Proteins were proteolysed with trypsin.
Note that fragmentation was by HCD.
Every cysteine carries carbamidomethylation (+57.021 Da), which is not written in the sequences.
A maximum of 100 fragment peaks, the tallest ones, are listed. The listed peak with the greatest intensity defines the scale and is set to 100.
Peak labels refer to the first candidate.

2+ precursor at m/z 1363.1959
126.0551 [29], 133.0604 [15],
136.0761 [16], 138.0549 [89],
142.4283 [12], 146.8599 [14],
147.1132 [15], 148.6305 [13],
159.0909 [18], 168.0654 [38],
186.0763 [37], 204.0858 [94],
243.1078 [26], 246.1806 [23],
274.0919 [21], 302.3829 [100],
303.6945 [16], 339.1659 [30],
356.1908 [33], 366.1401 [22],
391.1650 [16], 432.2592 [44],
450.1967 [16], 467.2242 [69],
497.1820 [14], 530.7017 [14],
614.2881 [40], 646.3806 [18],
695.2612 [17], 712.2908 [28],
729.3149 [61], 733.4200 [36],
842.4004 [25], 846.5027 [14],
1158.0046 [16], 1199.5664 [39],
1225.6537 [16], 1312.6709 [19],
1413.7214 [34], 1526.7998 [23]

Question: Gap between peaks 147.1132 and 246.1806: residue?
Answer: The step is 99.0674; valine (V) has residue mass 99.0684 and matches it.

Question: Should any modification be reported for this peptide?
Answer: Yes. Modification(s): cyclisation to pyroglutamate on the N-terminus.

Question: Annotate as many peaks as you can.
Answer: y1 +K = 147.1132 | y2 +V = 246.1806 | y3 +W = 432.2592 | y5 +TL = 646.3806 | y6 +S = 733.4200 | y7 +L = 846.5027 | y10 +SEY = 1225.6537 | y13 +ITS = 1526.7998 | b3 +[-17.0265]-QIN = 339.1659 | b4 +Q = 467.2242 | b5 +F = 614.2881 | b6 +D = 729.3149 | b7 +L = 842.4004 | b11 = 1199.5664 | b12 +I = 1312.6709 | b13 +T = 1413.7214 | b4-NH3 = 450.1967 | b6-NH3 = 712.2908 | int NQ = 243.1078 | int INQ = 356.1908 | int QFD = 391.1650 | imm(Y) = 136.0761 | imm(W) = 159.0909

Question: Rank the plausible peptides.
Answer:
#1 [-17.0265]-QINQFDLSGNVITSSEYLSTLWVK - 99%

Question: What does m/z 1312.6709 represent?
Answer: Ion b12 is the peak at m/z 1312.6709: the first 12 residues (QINQFDLSGNVI), charge 1+.

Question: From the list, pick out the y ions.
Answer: y1, y2, y3, y5, y6, y7, y10 and y13.

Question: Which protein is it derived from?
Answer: BOS complex subunit NOMO1 (Nomo1, Q6GQT9, Mus musculus), residues 1045 to 1068 (shared; other genes: 1).